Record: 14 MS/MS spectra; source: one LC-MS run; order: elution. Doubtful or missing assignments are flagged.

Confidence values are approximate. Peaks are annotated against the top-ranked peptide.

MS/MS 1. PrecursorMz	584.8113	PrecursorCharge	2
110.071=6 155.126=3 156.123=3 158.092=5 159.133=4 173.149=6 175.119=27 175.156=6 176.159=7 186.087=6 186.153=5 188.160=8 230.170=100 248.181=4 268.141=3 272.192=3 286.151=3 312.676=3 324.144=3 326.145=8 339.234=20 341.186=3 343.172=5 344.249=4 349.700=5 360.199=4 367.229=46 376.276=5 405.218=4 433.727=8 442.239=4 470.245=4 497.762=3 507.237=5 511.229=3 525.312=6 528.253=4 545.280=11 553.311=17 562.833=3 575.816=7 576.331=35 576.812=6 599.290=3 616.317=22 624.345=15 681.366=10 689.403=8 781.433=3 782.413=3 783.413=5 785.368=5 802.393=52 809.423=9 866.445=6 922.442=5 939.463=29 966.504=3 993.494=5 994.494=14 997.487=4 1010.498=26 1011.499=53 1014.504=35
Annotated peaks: 175.119 -> y1 +R, 360.199 -> y3 +GQ, 545.280 -> y5 +GQ, 616.317 -> y6 +A, 802.393 -> y7 +W, 367.229 -> b1 +(tmt)-H, 553.311 -> b2 +W, 624.345 -> b3 +A, 681.366 -> b4 +G, 341.186 -> b4 2+, 809.423 -> b5 +Q, 405.218 -> b5 2+, 866.445 -> b6 +G, 433.727 -> b6 2+, 994.494 -> b7 +Q, 497.762 -> b7 2+, 158.092 -> y1-NH3, 286.151 -> y2-NH3, 343.172 -> y3-NH3, 470.245 -> y4-H2O, 528.253 -> y5-NH3, 599.290 -> y6-NH3, 785.368 -> y7-NH3, 339.234 -> a1, 525.312 -> a2, 781.433 -> a5, 966.504 -> a7, 186.087 -> internal-GQ, 110.071 -> immonium H, 230.170 -> tag ion
Proposed sequence: (tmt)-HWAGQGQR
Match probability: 99%
Lower-ranked matches: none found

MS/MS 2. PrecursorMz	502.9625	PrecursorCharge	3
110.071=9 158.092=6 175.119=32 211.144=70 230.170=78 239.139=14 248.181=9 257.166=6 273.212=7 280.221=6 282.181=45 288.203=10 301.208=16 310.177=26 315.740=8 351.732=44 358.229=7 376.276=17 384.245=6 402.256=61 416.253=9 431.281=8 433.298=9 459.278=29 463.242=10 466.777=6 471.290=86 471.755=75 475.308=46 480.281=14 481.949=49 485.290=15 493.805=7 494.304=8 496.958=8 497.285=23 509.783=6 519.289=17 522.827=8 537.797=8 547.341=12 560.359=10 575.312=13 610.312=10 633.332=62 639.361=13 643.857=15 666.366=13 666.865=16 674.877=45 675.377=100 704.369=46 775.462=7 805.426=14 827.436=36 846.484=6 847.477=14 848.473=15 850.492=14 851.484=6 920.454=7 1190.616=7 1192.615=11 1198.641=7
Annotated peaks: 376.276 -> y1 +K(tmt), 433.298 -> y2 +G, 547.341 -> y3 +N, 805.426 -> y5 +EE, 920.454 -> y6 +D, 351.732 -> b2 2+ +(tmt)-K(tmt)D, 416.253 -> b3 2+ +E, 537.797 -> b5 2+ +EN, 496.958 -> precursor-H2O 3+, 497.285 -> precursor-NH3 3+, 230.170 -> tag ion
Proposed sequence: (tmt)-K(tmt)DEENGK(tmt)
Match probability: 90%
Lower-ranked matches: none found

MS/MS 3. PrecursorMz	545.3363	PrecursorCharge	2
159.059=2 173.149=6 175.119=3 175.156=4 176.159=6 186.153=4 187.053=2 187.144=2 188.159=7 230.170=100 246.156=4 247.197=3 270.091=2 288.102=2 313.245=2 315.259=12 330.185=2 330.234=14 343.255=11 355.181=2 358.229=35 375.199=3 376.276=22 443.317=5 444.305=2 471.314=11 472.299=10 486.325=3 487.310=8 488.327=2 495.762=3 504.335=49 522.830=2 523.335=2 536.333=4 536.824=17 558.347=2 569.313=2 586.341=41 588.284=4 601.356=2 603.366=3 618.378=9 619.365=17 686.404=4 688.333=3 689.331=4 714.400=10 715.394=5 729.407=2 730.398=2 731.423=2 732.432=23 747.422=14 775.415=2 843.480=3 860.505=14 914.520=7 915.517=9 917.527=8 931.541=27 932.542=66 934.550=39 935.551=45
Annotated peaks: 376.276 -> y1 +K(tmt), 504.335 -> y3 +GA, 619.365 -> y4 +D, 358.229 -> b2 +(tmt)-GA, 471.314 -> b3 +L, 586.341 -> b4 +D, 714.400 -> b6 +GA, 486.325 -> y3-H2O, 487.310 -> y3-NH3, 601.356 -> y4-H2O, 330.234 -> a2, 443.317 -> a3, 558.347 -> a4, 686.404 -> a6, 536.333 -> precursor-H2O 2+, 536.824 -> precursor-NH3 2+, 230.170 -> tag ion
Proposed sequence: (tmt)-GALDGAK(tmt)
Match probability: 70%
Lower-ranked matches: none found

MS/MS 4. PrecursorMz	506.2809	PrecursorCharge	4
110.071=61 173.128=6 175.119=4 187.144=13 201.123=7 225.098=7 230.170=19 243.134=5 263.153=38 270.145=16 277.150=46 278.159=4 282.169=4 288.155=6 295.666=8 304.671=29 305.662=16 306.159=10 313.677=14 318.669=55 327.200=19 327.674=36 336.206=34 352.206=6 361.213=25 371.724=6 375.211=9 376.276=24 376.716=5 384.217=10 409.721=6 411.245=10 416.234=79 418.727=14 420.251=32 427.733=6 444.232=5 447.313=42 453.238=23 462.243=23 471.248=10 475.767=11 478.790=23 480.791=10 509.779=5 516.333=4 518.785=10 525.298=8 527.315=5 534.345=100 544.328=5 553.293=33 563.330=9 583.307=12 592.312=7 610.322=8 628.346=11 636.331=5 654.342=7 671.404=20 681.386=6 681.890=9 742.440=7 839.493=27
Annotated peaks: 376.276 -> y1 +K(tmt), 447.313 -> y2 +A, 534.345 -> y3 +S, 671.404 -> y4 +H, 336.206 -> y4 2+, 742.440 -> y5 +A, 371.724 -> y5 2+, 839.493 -> y6 +P, 420.251 -> y6 2+, 361.213 -> y8 3+ +LE, 628.346 -> y10 2+ +SS, 416.234 -> b2 +(tmt)-AD, 553.293 -> b3 +H, 277.150 -> b3 2+, 654.342 -> b4 +T, 327.674 -> b4 2+, 384.217 -> b5 2+ +L, 427.733 -> b6 2+ +S, 471.248 -> b7 2+ +S, 592.312 -> b9 2+ +LE, 516.333 -> y3-H2O, 327.200 -> y4-H2O 2+, 411.245 -> y6-H2O 2+, 475.767 -> y7-H2O 2+, 636.331 -> b4-H2O, 318.669 -> b4-H2O 2+, 375.211 -> b5-H2O 2+, 418.727 -> b6-H2O 2+, 462.243 -> b7-H2O 2+, 518.785 -> b8-H2O 2+, 583.307 -> b9-H2O 2+, 525.298 -> a3, 173.128 -> internal-LS-CO, 201.123 -> internal-LS, 225.098 -> internal-HS, 243.134 -> internal-LE, 270.145 -> internal-LSS-H2O, 288.155 -> internal-LSS, 306.159 -> internal-PAH, 110.071 -> immonium H, 230.170 -> tag ion
Proposed sequence: (tmt)-ADHTLSSLEPAHSAK(tmt)
Match probability: 99%
Lower-ranked matches: none found

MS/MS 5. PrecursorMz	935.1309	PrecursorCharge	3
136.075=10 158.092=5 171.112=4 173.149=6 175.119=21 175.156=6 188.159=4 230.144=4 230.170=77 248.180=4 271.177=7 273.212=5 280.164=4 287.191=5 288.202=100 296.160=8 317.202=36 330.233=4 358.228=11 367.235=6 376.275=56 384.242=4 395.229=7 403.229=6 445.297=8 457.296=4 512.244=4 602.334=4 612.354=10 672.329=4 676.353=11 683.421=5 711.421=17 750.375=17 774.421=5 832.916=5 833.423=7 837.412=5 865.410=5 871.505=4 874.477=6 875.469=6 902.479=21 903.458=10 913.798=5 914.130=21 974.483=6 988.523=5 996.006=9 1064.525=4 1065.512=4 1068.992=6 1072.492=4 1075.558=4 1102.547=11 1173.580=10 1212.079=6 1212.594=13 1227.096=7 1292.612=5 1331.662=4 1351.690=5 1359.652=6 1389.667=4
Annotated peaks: 175.119 -> y1 +R, 288.202 -> y2 +L, 403.229 -> y3 +D, 317.202 -> b1 +(tmt)-S, 612.354 -> b4 +PPT, 711.421 -> b5 +V, 874.477 -> b6 +Y, 988.523 -> b7 +N, 1075.558 -> b8 +S, 158.092 -> y1-NH3, 271.177 -> y2-NH3, 750.375 -> y6-CH4SO, 913.798 -> precursor-CH4SO 3+, 296.160 -> internal-PPT, 395.229 -> internal-PPTV, 602.334 -> internal-DK(tmt)E, 672.329 -> internal-PPTVYN, 136.075 -> immonium Y, 230.170 -> tag ion
Proposed sequence: (tmt)-SPPTVYNSPTDK(tmt)EDYM(ox)TDLR
Match probability: 90%
Lower-ranked matches: none found

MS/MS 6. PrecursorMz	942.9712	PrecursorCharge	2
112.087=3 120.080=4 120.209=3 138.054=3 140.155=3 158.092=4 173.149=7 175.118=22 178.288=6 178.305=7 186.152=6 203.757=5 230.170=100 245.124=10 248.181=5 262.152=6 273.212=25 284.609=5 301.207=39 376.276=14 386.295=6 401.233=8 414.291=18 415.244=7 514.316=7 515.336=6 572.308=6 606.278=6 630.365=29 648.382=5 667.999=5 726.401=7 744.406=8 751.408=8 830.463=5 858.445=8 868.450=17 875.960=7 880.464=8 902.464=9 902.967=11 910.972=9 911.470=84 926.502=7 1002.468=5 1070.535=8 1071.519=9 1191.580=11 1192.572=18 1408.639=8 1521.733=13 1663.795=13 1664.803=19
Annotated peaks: 175.118 -> y1 +R, 262.152 -> y2 +S, 751.408 -> y6, 301.207 -> b1 +(tmt)-A, 414.291 -> b2 +L, 515.336 -> b3 +T, 630.365 -> b4 +D, 744.406 -> b5 +N, 858.445 -> b6 +N, 158.092 -> y1-NH3, 245.124 -> y2-NH3, 1191.580 -> y10-CH4SO, 726.401 -> b5-H2O, 1070.535 -> b8-CH4SO, 273.212 -> a1, 386.295 -> a2, 910.972 -> precursor-CH4SO 2+, 112.087 -> immonium R-NH3, 120.080 -> immonium F, 230.170 -> tag ion
Proposed sequence: (tmt)-ALTDNNM(ox)EFTQISR
Match probability: 99%
Lower-ranked matches: none found

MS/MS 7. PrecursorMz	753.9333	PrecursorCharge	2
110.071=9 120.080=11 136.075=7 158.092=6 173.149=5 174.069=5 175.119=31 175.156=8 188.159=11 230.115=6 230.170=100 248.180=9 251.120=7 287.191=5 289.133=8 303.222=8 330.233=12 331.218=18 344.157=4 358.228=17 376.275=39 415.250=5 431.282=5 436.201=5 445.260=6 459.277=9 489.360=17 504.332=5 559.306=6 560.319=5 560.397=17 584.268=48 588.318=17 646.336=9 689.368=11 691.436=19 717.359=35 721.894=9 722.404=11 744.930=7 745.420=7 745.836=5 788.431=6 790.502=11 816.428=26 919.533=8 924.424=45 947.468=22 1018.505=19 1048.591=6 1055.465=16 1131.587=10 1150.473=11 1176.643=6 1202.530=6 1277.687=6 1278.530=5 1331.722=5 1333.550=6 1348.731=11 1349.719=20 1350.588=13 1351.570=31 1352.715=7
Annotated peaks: 376.275 -> y1 +K(tmt), 489.360 -> y2 +L, 560.397 -> y3 +A, 691.436 -> y4 +M, 790.502 -> y5 +V, 1048.591 -> y7 +EE, 1176.643 -> y8 +Q, 331.218 -> b1 +(tmt)-T, 459.277 -> b2 +Q, 588.318 -> b3 +E, 717.359 -> b4 +E, 816.428 -> b5 +V, 947.468 -> b6 +M, 1018.505 -> b7 +A, 1131.587 -> b8 +L, 303.222 -> a1, 431.282 -> a2, 560.319 -> a3, 689.368 -> a4, 788.431 -> a5, 744.930 -> precursor-H2O 2+, 745.420 -> precursor-NH3 2+, 230.170 -> tag ion
Proposed sequence: (tmt)-TQEEVMALK(tmt)
Match probability: 99%
Lower-ranked matches: none found
Likely also present: (tmt)-QSNSYDMFMR (2+), giving 175.119 -> y1, 445.260 -> b2, 559.306 -> b3, 584.268 -> y4, 646.336 -> b4, 924.424 -> b6, 1055.465 -> b7, 1202.530 -> b8

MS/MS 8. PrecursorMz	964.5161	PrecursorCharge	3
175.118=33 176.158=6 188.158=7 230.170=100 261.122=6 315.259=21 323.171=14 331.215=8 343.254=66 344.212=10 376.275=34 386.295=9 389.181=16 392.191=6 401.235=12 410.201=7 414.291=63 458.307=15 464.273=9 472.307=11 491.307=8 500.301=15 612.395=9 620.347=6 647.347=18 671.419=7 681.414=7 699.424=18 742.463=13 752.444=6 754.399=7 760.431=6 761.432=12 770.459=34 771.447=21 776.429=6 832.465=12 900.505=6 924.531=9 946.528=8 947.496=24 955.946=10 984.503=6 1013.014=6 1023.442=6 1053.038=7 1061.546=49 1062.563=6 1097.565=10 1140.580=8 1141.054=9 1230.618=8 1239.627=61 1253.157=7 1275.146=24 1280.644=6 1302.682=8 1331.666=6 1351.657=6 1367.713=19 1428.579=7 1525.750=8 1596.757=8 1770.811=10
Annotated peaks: 175.118 -> y1 +R, 458.307 -> y4 +AVL, 771.447 -> y7 +PSE, 464.273 -> y8 2+ +R, 984.503 -> y20 2+, 1013.014 -> y21 2+ +G, 1061.546 -> y22 2+ +P, 1140.580 -> y24 2+ +SA, 1239.627 -> y26 2+ +PT, 1275.146 -> y27 2+ +A, 343.254 -> b1 +(tmt)-L, 414.291 -> b2 +A, 612.395 -> b4 +PT, 699.424 -> b5 +S, 770.459 -> b6 +A, 924.531 -> b8 +PG, 1253.157 -> b25 2+, 1302.682 -> b26 2+ +V, 754.399 -> y7-NH3, 1280.644 -> y12-NH3, 1525.750 -> y15-NH3, 1053.038 -> y22-NH3 2+, 1230.618 -> y26-H2O 2+, 681.414 -> b5-H2O, 752.444 -> b6-H2O, 315.259 -> a1, 386.295 -> a2, 742.463 -> a6, 323.171 -> internal-APGP, 410.201 -> internal-PGPAS, 230.170 -> tag ion
Proposed sequence: (tmt)-LAPTSAPGPASVASSASGPERPSEAVLR
Match probability: 90%
Lower-ranked matches: none found

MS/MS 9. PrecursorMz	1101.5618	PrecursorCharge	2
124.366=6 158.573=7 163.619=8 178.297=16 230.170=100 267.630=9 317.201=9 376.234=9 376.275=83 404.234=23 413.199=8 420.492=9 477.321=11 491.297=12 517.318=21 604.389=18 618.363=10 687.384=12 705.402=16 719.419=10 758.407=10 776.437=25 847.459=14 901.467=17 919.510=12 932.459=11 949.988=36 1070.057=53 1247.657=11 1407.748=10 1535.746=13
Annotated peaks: 376.275 -> y1 +K(tmt), 491.297 -> y2 +D, 604.389 -> y3 +I, 719.419 -> y4 +D, 317.201 -> b1 +(tmt)-S, 404.234 -> b2 +S, 517.318 -> b3 +I, 618.363 -> b4 +T, 705.402 -> b5 +S, 776.437 -> b6 +A, 847.459 -> b7 +A, 687.384 -> b5-H2O, 376.234 -> a2, 230.170 -> tag ion
Proposed sequence: (tmt)-SSITSAASSM(ox)DSLDIDK(tmt)
Match probability: 99%
Lower-ranked matches: none found

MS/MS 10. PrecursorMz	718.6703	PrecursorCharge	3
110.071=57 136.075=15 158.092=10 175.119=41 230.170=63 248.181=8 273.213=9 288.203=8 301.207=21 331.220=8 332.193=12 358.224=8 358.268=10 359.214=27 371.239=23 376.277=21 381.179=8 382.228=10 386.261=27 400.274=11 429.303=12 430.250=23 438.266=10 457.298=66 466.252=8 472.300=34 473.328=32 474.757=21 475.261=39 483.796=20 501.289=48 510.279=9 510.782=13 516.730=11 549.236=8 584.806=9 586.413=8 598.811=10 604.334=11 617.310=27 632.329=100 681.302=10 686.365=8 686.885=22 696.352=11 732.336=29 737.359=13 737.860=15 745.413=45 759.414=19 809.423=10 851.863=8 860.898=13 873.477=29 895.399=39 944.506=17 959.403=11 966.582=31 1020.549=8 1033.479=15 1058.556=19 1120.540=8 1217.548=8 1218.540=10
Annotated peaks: 175.119 -> y1 +R, 288.203 -> y2 +I, 681.302 -> y5 +M(ox)DM, 959.403 -> y7 +YD, 301.207 -> b1 +(tmt)-A, 430.250 -> b2 +E, 501.289 -> b3 +A, 632.329 -> b4 +M, 745.413 -> b5 +L, 873.477 -> b6 +Q, 944.506 -> b7 +A, 1058.556 -> b8 +N, 737.359 -> b11 2+ +HYD, 158.092 -> y1-NH3, 617.310 -> y5-CH4SO, 732.336 -> y6-CH4SO, 895.399 -> y7-CH4SO, 273.213 -> a1, 604.334 -> a4, 110.071 -> immonium H, 136.075 -> immonium Y, 230.170 -> tag ion, 737.860 -> b11 2+ 13C
Proposed sequence: (tmt)-AEAMLQANHYDM(ox)DMIR
Match probability: 65%
Lower-ranked matches: (tmt)-AEAMLQANHYDMDM(ox)IR (30%)

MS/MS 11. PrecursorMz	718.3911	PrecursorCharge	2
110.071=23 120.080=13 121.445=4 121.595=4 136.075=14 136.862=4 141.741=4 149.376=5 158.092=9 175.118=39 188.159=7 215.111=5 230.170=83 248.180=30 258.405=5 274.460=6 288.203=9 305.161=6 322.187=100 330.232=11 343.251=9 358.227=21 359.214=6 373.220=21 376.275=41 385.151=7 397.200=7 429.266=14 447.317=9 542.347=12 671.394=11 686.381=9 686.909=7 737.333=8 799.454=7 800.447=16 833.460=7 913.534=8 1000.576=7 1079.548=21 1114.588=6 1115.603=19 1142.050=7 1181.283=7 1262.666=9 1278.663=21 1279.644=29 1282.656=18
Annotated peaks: 175.118 -> y1 +R, 322.187 -> y2 +F, 358.227 -> b1 +(tmt)-Q, 429.266 -> b2 +A, 542.347 -> b3 +L, 671.394 -> b4 +E, 799.454 -> b5 +Q, 1114.588 -> b8 +ISD, 158.092 -> y1-NH3, 305.161 -> y2-NH3, 330.232 -> a1, 120.080 -> immonium F, 230.170 -> tag ion
Proposed sequence: (tmt)-QALEQISDFR
Match probability: 99%
Lower-ranked matches: none found

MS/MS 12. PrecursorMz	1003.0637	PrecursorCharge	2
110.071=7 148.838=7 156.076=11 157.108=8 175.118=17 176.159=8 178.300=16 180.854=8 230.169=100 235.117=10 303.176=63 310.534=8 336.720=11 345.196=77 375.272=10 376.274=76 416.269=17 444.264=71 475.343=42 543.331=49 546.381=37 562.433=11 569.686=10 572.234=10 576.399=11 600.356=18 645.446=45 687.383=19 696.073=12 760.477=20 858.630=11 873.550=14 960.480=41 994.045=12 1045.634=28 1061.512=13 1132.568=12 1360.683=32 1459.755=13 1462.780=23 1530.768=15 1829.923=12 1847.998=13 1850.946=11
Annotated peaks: 376.274 -> y1 +K(tmt), 475.343 -> y2 +V, 546.381 -> y3 +A, 645.446 -> y4 +V, 760.477 -> y5 +D, 873.550 -> y6 +L, 1045.634 -> y8 +TA, 1462.780 -> y13, 345.196 -> b1 +(tmt)-D, 444.264 -> b2 +V, 543.331 -> b3 +V, 600.356 -> b4 +G, 687.383 -> b5 +S, 960.480 -> b8 +GTD, 1061.512 -> b9 +T, 1132.568 -> b10 +A, 1360.683 -> b12 +LD, 1459.755 -> b13 +V, 1530.768 -> b14 +A, 416.269 -> a2, 994.045 -> precursor-H2O 2+, 230.169 -> tag ion
Proposed sequence: (tmt)-DVVGSGTDTALDVAVK(tmt)
Match probability: 99%
Lower-ranked matches: none found

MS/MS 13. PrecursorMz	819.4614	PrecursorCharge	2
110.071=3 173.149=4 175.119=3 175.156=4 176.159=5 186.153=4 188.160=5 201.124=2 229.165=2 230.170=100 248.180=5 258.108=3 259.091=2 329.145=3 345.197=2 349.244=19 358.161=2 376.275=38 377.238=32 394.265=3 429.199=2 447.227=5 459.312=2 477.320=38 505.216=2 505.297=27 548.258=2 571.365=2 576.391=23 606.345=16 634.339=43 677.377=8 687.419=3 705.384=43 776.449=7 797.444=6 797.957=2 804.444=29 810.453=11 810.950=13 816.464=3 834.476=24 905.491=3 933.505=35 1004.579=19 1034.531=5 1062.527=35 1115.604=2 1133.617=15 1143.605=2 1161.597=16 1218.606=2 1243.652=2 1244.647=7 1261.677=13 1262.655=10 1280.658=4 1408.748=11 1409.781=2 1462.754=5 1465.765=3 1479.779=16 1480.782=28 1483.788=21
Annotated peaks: 376.275 -> y1 +K(tmt), 477.320 -> y2 +T, 576.391 -> y3 +V, 834.476 -> y5 +EE, 1004.579 -> y7 +AV, 1133.617 -> y8 +E, 1261.677 -> y9 +Q, 377.238 -> b1 +(tmt)-F, 505.297 -> b2 +Q, 634.339 -> b3 +E, 804.444 -> b5 +AV, 1062.527 -> b7 +EE, 1161.597 -> b8 +V, 1262.655 -> b9 +T, 459.312 -> y2-H2O, 687.419 -> y4-H2O, 816.464 -> y5-H2O, 1115.604 -> y8-H2O, 349.244 -> a1, 606.345 -> a3, 776.449 -> a5, 1034.531 -> a7, 810.453 -> precursor-H2O 2+, 810.950 -> precursor-NH3 2+, 201.124 -> internal-VT, 258.108 -> internal-QE, 259.091 -> internal-EE, 329.145 -> internal-QEA, 358.161 -> internal-VEE, 429.199 -> internal-EAVE, 230.170 -> tag ion
Proposed sequence: (tmt)-FQEAVEEVTK(tmt)
Match probability: 99%
Lower-ranked matches: none found

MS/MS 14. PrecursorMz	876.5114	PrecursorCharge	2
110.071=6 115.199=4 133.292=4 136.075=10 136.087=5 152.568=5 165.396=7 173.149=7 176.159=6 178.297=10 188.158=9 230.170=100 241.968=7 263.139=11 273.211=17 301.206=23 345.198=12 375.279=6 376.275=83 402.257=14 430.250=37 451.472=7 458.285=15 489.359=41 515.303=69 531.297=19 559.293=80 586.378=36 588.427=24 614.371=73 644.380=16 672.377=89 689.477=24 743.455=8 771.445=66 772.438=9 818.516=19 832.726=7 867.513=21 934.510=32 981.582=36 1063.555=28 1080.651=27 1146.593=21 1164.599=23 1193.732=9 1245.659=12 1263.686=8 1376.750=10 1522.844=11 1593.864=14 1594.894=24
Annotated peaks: 376.275 -> y1 +K(tmt), 489.359 -> y2 +I, 588.427 -> y3 +V, 689.477 -> y4 +T, 818.516 -> y5 +E, 981.582 -> y6 +Y, 1080.651 -> y7 +V, 1193.732 -> y8 +L, 301.206 -> b1 +(tmt)-A, 430.250 -> b2 +E, 559.293 -> b3 +E, 672.377 -> b4 +L, 771.445 -> b5 +V, 934.510 -> b6 +Y, 1063.555 -> b7 +E, 1164.599 -> b8 +T, 1376.750 -> b10 +VI, 1146.593 -> b8-H2O, 1245.659 -> b9-H2O, 273.211 -> a1, 402.257 -> a2, 531.297 -> a3, 644.380 -> a4, 743.455 -> a5, 867.513 -> precursor-H2O 2+, 263.139 -> internal-VY, 136.075 -> immonium Y, 230.170 -> tag ion
Proposed sequence: (tmt)-AEELVYETVIK(tmt)
Match probability: 99%
Lower-ranked matches: none found

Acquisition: Species in the dataset: Homo sapiens and Mus musculus. Enzymatic digestion was performed using trypsin. Precursors were fragmented using HCD.